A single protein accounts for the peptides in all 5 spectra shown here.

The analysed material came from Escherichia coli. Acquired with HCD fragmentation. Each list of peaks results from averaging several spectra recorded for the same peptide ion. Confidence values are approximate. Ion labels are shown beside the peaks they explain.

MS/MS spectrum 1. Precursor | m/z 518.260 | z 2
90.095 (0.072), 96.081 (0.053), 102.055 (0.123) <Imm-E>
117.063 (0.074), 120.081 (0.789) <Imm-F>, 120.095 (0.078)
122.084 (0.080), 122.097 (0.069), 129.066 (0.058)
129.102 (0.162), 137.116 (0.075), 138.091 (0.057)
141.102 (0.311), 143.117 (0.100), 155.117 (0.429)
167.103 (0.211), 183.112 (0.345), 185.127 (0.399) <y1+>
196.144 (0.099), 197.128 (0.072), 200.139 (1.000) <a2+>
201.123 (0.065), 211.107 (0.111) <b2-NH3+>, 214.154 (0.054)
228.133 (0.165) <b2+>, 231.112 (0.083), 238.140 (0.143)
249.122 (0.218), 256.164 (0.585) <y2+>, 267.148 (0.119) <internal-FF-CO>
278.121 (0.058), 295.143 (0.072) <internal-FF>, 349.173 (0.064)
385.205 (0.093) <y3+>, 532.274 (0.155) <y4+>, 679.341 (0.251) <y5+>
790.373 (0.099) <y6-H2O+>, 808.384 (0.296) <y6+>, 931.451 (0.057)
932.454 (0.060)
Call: NIEFFEAR(+10.01)
Est. probability: 0.99

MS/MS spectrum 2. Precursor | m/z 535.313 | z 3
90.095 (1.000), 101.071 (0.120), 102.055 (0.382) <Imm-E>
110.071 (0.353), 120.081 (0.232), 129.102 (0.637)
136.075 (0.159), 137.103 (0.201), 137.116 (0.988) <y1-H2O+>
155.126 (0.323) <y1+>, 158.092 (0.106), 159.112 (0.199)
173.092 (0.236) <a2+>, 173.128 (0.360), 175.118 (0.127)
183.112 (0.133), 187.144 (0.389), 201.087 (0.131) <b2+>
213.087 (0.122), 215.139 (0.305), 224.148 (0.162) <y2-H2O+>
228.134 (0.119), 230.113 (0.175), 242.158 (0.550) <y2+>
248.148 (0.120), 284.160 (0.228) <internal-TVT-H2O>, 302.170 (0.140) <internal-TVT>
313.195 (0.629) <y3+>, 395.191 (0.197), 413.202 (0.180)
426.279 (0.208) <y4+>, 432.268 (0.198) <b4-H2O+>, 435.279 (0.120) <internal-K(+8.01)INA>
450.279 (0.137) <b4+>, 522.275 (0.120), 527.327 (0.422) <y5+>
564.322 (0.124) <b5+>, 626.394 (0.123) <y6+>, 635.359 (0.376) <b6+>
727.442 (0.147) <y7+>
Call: AEK(+8.01)INALETVTIASK(+8.01)
Est. probability: 0.99

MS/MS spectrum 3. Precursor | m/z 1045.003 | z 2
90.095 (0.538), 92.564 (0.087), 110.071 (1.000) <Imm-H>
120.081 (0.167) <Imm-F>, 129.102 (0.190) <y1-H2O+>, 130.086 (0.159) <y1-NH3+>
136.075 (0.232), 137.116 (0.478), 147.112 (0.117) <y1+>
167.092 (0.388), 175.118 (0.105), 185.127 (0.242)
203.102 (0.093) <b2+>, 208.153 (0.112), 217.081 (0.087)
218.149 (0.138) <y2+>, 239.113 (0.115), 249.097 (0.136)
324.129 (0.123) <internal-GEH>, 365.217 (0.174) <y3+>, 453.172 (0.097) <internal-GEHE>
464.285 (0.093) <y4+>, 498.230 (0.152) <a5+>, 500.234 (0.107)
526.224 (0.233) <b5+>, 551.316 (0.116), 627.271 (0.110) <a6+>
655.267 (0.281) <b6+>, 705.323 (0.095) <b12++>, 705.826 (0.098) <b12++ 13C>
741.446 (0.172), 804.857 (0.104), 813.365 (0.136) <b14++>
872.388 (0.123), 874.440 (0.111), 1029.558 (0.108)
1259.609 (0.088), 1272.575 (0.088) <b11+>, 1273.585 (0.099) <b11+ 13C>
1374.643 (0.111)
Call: TTGEHEVS(+57.02)FQVHSEVFAK
Est. probability: 0.99

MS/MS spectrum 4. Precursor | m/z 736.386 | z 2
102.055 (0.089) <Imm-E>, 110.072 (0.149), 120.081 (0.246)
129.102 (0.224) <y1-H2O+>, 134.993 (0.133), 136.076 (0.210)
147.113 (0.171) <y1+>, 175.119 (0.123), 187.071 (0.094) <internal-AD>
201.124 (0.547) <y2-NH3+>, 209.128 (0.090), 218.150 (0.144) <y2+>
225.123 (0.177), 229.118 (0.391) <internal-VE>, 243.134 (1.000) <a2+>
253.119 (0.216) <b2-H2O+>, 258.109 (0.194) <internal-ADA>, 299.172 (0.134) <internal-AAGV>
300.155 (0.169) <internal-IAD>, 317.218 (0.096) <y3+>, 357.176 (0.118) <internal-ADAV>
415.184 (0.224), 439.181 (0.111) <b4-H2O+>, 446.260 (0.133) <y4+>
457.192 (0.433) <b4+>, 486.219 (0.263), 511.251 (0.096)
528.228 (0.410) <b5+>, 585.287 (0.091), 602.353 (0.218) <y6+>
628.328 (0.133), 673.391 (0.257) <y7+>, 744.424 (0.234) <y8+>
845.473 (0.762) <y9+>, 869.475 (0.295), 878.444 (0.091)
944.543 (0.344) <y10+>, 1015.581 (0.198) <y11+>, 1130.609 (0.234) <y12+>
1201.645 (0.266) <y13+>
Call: (+42.01)-DIADAVTAAGVEVAK
Est. probability: 0.99

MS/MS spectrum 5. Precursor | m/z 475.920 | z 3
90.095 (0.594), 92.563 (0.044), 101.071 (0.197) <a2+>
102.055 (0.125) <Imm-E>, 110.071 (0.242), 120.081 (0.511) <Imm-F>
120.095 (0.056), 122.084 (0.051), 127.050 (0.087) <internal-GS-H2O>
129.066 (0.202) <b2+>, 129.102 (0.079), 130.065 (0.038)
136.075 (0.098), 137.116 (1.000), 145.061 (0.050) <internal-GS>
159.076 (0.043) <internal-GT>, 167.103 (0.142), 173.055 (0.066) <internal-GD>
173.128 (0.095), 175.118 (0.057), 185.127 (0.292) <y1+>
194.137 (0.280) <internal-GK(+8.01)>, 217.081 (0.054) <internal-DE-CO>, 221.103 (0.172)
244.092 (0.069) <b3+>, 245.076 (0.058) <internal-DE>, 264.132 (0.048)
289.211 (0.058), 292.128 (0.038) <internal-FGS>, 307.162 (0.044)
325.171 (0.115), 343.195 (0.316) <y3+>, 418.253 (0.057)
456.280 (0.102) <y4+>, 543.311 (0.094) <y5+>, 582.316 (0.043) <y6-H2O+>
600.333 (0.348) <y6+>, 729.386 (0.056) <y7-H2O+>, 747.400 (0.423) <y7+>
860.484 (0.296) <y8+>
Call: AGDEGK(+8.01)LFGSIGTR(+10.01)
Est. probability: 0.99

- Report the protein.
  Large ribosomal subunit protein bL9 (rplI, P0A7R1).

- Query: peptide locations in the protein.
  NIEFFEAR (43-50), AEKINALETVTIASK (69-83), AGDEGKLFGSIGTR (84-97), DIADAVTAAGVEVAK (98-112), TTGEHEVSFQVHSEVFAK (124-141).

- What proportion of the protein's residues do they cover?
  47% of the sequence (70 out of 149 residues).